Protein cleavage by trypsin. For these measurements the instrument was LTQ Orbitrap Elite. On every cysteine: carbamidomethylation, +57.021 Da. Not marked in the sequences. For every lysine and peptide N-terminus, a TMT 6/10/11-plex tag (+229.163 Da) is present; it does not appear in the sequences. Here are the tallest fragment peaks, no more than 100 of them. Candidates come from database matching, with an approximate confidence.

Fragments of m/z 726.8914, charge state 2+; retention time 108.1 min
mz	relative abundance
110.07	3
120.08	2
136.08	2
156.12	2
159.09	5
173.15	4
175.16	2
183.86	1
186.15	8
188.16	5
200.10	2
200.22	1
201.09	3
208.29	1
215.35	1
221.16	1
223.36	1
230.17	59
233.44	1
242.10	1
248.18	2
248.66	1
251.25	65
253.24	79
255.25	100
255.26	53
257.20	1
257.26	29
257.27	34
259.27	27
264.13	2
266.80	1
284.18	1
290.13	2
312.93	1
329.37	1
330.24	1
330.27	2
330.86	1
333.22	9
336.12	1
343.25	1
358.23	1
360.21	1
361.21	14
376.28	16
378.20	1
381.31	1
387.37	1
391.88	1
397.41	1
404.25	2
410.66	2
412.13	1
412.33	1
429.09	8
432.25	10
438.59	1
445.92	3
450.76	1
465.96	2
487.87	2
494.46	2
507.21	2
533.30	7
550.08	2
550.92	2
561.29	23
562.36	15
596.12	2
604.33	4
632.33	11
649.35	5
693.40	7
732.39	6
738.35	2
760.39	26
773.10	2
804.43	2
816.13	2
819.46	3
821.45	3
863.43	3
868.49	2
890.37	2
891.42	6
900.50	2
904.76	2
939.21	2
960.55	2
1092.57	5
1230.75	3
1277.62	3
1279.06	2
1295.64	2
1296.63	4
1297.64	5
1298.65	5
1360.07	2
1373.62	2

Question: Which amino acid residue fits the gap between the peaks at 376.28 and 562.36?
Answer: Subtraction gives 186.08, which matches the residue mass of tryptophan (W) (186.08).

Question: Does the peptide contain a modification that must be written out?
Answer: Negative.

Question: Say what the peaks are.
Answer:
Imm-W 159.09
cleaved tag 230.17
a1 333.22
b1 361.21
y1 376.28
a2 404.25
b2 432.25
a3 533.30
b3 561.29
y2 562.36
a4 604.33
b4 632.33
y3 693.40
a5 732.39
b5 760.39
y4-NH3 804.43
y4 821.45
a6 863.43
b6 891.42
y7 1092.57

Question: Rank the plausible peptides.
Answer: MAEAQMWK [99%]